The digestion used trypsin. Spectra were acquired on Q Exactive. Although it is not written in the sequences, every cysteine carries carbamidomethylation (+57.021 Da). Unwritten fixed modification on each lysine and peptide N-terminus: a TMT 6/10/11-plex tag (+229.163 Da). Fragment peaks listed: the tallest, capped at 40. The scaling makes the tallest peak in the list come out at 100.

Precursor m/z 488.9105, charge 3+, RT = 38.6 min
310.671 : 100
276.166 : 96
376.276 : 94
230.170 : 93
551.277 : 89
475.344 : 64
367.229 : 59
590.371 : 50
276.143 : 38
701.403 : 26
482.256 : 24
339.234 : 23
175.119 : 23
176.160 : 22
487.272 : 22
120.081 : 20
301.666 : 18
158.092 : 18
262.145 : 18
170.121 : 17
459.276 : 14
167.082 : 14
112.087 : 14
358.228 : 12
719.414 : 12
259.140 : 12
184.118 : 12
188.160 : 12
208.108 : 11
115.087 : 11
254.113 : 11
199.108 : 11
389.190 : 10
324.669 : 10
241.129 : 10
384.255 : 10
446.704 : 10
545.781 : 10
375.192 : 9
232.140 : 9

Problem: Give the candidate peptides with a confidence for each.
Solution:
1. HDS[+79.9663]PEDVK	very high

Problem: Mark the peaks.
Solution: b1²⁺ at 184.12, whole tag at 230.17, b3-H3PO4²⁺ at 276.14, b4-H3PO4²⁺ at 324.67, a1 at 339.23, b1 at 367.23, y1 at 376.28, b5-H3PO4²⁺ at 389.19, b6-H3PO4²⁺ at 446.70, y2 at 475.34, b2 at 482.26, b3-H3PO4 at 551.28, y3 at 590.37, y4-H2O at 701.40, y4 at 719.41